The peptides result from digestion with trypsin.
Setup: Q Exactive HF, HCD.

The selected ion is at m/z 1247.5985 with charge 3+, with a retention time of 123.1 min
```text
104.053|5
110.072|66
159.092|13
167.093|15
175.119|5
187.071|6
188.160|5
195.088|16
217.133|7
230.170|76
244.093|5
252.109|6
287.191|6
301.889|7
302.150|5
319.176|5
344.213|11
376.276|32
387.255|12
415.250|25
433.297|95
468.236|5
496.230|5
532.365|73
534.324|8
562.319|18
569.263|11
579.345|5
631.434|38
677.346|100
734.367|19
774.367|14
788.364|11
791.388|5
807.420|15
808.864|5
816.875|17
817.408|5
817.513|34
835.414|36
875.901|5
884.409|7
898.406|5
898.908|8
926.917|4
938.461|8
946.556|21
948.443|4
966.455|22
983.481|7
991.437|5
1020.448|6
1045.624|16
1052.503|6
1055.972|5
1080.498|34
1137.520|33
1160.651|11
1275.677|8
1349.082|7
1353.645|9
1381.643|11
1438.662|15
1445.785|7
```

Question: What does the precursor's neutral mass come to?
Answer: First m/z − 1.00728, then × 3: 3739.774 Da.

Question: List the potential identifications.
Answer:
1. [+229.1629]-GGAFDGTMNGPFGHGYGEGAGEGIDDVEWVVGK[+229.1629] (99%)

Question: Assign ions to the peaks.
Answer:
  104.053 immonium M
  110.072 immonium H
  159.092 immonium W
  167.093 int. GH-CO
  187.071 int. GE
  195.088 int. GH
  230.170 intact tag
  244.093 int. GEG
  252.109 int. GHG
  287.191 b1
  302.150 int. GPF
  344.213 b2
  376.276 y1
  387.255 a3
  415.250 b3
  433.297 y2
  496.230 int. PFGHG
  532.365 y3
  534.324 a4
  562.319 b4
  631.434 y4
  677.346 b5
  734.367 b6
  788.364 b14^2
  807.420 y13-H2O^2
  816.875 b15^2
  817.408 b7-H2O
  817.513 y5
  835.414 b7
  898.406 b16^2
  898.908 b16^2+i
  926.917 b17^2
  938.461 a8
  946.556 y6
  948.443 b8-H2O
  966.455 b8
  991.437 b18^2
  1045.624 y7
  1052.503 a9
  1080.498 b9
  1137.520 b10
  1160.651 y8
  1275.677 y9
  1353.645 a12
  1381.643 b12
  1438.662 b13
  1445.785 y11

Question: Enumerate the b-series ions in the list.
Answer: b1, b2, b3, b4, b5, b6, b7, b8, b9, b10, b12, b13, b14, b15, b16, b17 and b18.

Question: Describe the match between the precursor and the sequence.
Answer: +3.2 ppm, based on a calculated m/z of 1247.5946.